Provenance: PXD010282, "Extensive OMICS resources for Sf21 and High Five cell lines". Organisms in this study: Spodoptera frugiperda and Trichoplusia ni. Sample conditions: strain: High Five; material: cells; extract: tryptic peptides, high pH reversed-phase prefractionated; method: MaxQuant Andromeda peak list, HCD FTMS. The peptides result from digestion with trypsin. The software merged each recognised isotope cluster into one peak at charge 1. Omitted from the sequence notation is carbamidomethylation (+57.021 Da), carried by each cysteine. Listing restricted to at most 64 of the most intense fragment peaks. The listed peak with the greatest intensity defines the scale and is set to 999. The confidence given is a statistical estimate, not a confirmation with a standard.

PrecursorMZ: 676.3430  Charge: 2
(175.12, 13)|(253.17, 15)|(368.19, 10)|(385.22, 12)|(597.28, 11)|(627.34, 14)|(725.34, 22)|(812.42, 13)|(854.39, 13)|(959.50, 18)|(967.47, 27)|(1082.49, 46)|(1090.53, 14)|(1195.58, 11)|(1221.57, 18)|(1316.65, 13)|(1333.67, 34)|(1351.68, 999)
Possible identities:
* LRDLEQGFMSR | 99%
Mods: none
Molecular formula: C57H94N18O18S
Calculated monoisotopic mass: 1350.6714 Da
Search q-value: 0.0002
Residues whose order the peaks leave open: L1-R2
Assignments:
ion	m/z
y1+	175.12
b2-NH3+	253.17
b3-NH3+	368.19
b3+	385.22
y5+	597.28
b5+	627.34
y6+	725.34
b7+	812.42
y7+	854.39
b8+	959.50
y8+	967.47
y9+	1082.49
b9+	1090.53
y10-NH3+	1221.57
parent+	1351.68